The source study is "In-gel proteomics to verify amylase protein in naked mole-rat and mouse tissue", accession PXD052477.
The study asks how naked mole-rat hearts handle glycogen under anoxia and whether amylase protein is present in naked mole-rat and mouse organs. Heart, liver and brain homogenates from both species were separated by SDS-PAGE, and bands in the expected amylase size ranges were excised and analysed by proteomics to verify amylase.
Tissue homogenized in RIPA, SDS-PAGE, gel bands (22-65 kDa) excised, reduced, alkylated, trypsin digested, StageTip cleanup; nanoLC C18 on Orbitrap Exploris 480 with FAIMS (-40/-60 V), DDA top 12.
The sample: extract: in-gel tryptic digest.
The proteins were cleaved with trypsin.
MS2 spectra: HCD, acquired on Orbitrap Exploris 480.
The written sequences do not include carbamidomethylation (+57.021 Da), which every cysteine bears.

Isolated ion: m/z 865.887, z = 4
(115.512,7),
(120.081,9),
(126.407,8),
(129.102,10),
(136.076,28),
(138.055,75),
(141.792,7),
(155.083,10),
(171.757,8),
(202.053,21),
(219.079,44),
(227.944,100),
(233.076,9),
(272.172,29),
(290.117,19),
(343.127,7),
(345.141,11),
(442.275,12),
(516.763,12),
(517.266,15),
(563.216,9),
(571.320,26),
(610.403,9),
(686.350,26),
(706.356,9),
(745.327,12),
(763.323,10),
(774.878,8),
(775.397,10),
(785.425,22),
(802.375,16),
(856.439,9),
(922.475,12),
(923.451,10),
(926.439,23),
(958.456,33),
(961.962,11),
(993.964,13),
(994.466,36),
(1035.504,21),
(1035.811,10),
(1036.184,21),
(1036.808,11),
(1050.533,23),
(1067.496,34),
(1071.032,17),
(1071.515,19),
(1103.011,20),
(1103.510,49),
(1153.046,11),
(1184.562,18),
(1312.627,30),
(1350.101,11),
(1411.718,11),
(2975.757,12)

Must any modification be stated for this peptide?
Yes (oxidation on M2 and oxidation on M17).

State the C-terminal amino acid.
Residue: arginine (R).

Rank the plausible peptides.
AM[Oxidation]AGDTSLSENYAFAGM[Oxidation]YHVFDQHVDEAVPR
Confidence: 0.99

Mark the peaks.
120.081 -> imm. F, 136.076 -> imm. Y, 155.083 -> b2-CH4SO, 219.079 -> b2, 272.172 -> y2, 290.117 -> b3, 345.141 -> int. AGDT, 442.275 -> y4, 516.763 -> y9-H2O²⁺, 517.266 -> y9-NH3²⁺, 563.216 -> b6, 571.320 -> y5, 686.350 -> y6, 706.356 -> y12²⁺, 745.327 -> b8-H2O, 763.323 -> b8, 774.878 -> y13²⁺, 785.425 -> y7, 922.475 -> y8, 926.439 -> y16-CH4SO²⁺, 958.456 -> y16²⁺, 961.962 -> y17-CH4SO²⁺, 993.964 -> y17²⁺, 1050.533 -> y9, 1067.496 -> y18²⁺, 1103.011 -> y19²⁺, 1103.510 -> y19²⁺ isotope, 1184.562 -> y20²⁺, 1312.627 -> y11, 1411.718 -> y12

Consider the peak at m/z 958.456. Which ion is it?
The ion y16²⁺ gives the peak at m/z 958.456; it corresponds to the last 16 residues (GMYHVFDQHVDEAVPR), charge 2+.

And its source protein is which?
WD repeat-containing protein 13 (Wdr13, Q91V09, Mus musculus), residues 147 to 177; the same sequence is also encoded elsewhere (other genes: 1).

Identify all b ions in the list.
b2, b3, b6 and b8.